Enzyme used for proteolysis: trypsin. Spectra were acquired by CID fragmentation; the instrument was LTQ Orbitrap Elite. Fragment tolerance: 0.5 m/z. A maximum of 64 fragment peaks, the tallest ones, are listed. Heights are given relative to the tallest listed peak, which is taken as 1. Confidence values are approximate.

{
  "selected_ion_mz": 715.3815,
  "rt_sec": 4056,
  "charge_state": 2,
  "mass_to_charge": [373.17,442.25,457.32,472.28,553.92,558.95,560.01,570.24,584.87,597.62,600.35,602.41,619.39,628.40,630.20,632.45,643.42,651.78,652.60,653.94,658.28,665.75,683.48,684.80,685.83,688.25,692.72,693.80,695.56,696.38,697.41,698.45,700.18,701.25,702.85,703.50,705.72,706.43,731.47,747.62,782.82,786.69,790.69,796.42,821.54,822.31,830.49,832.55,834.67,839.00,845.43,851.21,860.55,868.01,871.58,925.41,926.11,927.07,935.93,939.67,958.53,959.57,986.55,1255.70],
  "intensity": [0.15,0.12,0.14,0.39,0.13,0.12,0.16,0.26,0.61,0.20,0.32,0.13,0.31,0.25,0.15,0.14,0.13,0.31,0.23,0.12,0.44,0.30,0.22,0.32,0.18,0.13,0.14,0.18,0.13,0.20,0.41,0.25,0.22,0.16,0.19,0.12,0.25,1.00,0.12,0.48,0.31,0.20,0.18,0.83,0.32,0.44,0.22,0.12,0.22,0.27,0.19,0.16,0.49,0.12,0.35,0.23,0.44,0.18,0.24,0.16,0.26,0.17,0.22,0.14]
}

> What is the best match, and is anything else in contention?
1. [Carbamyl]-MSPLLNVELSGAR (0.90)

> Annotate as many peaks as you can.
  373.17 y4-NH3
  472.28 b4
  584.87 y11++
  628.40 y12++
  632.45 y6
  706.43 p-H2O++
  731.47 y7
  845.43 y8
  958.53 y9
  959.57 y9 13C
  1255.70 y12 or b12

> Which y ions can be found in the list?
y6, y7, y8, y9, y11 and y12.